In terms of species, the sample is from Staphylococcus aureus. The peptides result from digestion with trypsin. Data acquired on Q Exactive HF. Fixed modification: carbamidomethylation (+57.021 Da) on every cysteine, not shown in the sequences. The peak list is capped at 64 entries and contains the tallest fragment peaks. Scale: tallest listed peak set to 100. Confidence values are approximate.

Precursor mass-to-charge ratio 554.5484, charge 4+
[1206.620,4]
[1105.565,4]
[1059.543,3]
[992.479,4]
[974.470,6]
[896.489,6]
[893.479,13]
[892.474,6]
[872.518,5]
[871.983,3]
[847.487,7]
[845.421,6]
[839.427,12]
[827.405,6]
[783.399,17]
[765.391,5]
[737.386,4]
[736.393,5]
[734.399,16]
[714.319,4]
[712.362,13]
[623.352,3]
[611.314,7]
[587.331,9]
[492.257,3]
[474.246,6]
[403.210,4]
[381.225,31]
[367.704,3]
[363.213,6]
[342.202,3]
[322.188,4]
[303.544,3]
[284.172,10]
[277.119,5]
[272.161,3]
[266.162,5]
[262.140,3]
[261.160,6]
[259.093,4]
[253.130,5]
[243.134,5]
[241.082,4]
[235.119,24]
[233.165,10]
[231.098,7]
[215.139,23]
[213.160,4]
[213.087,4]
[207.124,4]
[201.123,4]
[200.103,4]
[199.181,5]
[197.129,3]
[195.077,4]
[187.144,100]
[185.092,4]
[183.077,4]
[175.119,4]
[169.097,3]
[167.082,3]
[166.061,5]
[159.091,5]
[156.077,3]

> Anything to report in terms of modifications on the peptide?
Modifications to report: none.

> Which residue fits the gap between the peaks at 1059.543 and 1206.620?
Taking the difference yields 147.077, in agreement with phenylalanine (F), residue mass 147.068.

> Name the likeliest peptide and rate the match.
1) TLEEPPAHAIFILATTEPHK	secure

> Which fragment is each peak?
| m/z | ion |
|---|---|
| 187.144 | a2 |
| 381.225 | y3 |
| 235.119 | internal PH |
| 215.139 | b2 |
| 783.399 | y7 |
| 712.362 | y6 |
| 284.172 | y2 |
| 233.165 | internal IF-CO |
| 587.331 | internal PPAHAI |
| 231.098 | internal TE |
| 611.314 | y5 |
| 474.246 | internal PPAHA |
| 896.489 | y8 |
| 363.213 | y3-H2O |
| 261.160 | internal IF |
| 266.162 | y2-H2O |
| 243.134 | internal LE |
| 765.391 | y7-H2O |
| 322.188 | internal HAI |
| 213.087 | internal TE-H2O |
| 1206.620 | b11 |
| 207.124 | internal PH-CO |
| 241.082 | internal EE-H2O |
| 403.210 | internal PPAH |
| 259.093 | internal EE |
| 197.129 | b2-H2O |
| 169.097 | internal PA |
| 1059.543 | b10 |
| 492.257 | y4-H2O |
| 871.983 | y16^2 |